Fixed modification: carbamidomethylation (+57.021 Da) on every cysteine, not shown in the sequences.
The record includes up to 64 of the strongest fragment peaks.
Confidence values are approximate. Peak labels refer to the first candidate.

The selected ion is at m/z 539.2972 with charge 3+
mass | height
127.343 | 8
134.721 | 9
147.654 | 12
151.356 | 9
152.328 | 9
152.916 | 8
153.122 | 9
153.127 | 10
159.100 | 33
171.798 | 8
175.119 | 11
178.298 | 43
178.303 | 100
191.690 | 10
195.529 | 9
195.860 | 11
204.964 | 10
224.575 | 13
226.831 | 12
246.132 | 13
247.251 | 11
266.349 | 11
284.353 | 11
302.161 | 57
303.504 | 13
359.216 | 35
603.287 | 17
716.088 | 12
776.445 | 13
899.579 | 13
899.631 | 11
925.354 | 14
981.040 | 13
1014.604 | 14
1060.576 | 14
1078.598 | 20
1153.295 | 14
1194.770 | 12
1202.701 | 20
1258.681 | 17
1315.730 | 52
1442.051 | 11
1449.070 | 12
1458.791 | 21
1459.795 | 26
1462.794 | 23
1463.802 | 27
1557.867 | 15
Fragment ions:
159.10: z1
175.12: y1
246.13: z2
302.16: c2
359.22: z3
603.29: c5
899.58: z8
1014.60: z9
1202.70: y11
1258.68: c11
1315.73: z12
1458.79: c13
1459.80: c13 M+1
1462.79: z13
1463.80: z13+H
Best hit: HFEATDILVSKISR [99%]
Mods: none | Formula: C72H118N20O22 | Monoisotopic mass: 1614.8730 Da | Mass error: -2.0 ppm | Matched intensity: 43% | Bond coverage: 7 of 13 | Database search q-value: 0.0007 | Protein match: Eukaryotic translation initiation factor 5B (EIF5B, O60841) | Position in protein: 1175-1188 | Organism: Homo sapiens | Precursor neutral mass: 1614.870 Da | Residues the ladder does not order: E3-T5, I7-K11

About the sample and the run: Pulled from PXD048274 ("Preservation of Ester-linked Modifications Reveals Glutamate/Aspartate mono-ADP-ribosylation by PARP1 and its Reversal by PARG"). Organism(s): Homo sapiens. The sample: strain: U2OS; material: cells; genotype: HPF1 knockout; treatment: hydrogen peroxide; dose: 2 mM; time: 10 min; extract: whole cell lysate, mono-ADP-ribose peptide enrichment. The digesting enzyme was trypsin. MS instrument: Orbitrap Fusion Lumos | fragmentation: ETD.